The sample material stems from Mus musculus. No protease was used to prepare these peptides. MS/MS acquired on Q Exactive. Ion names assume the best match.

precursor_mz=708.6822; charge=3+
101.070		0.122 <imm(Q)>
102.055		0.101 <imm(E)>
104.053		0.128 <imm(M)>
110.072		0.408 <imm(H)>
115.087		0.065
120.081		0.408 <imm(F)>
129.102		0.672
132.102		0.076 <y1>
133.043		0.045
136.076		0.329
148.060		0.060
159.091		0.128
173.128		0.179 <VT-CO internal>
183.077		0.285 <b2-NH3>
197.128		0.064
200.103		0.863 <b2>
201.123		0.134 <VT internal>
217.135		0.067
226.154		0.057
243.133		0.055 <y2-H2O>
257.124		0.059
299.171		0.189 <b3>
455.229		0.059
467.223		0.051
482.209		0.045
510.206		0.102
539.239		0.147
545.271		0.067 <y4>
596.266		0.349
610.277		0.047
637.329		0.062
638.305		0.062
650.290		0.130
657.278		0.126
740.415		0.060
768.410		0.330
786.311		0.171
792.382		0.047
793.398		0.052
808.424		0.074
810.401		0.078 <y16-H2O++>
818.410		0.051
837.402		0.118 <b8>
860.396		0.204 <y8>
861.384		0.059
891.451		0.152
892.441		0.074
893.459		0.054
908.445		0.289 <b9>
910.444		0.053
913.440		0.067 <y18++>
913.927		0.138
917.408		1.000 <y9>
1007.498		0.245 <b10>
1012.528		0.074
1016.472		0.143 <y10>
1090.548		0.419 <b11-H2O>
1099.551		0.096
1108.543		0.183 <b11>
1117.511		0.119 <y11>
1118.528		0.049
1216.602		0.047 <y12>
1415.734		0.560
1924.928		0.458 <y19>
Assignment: AQVMGNHVAVTVGGSNGHFEL, 0.99
Backbone bonds with an ion: 10 of 20
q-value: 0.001
Measured neutral mass: 2123.025 Da